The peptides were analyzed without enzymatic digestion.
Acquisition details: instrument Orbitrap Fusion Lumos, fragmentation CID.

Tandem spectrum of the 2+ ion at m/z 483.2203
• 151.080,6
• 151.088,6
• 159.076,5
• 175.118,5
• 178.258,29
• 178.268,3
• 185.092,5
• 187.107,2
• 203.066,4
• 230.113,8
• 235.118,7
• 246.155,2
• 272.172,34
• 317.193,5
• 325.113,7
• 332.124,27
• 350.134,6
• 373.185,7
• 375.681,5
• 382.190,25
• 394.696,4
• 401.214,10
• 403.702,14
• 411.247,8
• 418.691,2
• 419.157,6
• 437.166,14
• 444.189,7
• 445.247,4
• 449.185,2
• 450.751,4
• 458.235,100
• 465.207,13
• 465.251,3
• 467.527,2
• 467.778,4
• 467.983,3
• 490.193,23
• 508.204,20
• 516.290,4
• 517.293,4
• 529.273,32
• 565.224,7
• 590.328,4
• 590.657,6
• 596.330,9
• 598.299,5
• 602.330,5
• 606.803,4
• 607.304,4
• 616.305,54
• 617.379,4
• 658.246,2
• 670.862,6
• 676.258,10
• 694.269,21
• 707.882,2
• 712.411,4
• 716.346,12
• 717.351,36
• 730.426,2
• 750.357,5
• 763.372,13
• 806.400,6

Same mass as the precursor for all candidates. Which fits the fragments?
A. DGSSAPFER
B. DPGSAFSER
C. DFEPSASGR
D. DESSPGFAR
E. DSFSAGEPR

Answer: E (DSFSAGEPR).

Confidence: confident, 99%
Labelled peaks: 159.08 [internal SA] | 175.12 [y1] | 203.07 [b2] | 272.17 [y2] | 332.12 [b3-H2O] | 350.13 [b3] | 373.19 [y7-H2O^2+] | 382.19 [y7^2+] | 401.21 [y3] | 419.16 [b4-H2O] | 437.17 [b4] | 458.24 [y4] | 490.19 [b5-H2O] | 508.20 [b5] | 529.27 [y5] | 565.22 [b6] | 598.30 [y6-H2O] | 616.31 [y6] | 676.26 [b7-H2O] | 694.27 [b7] | 763.37 [y7]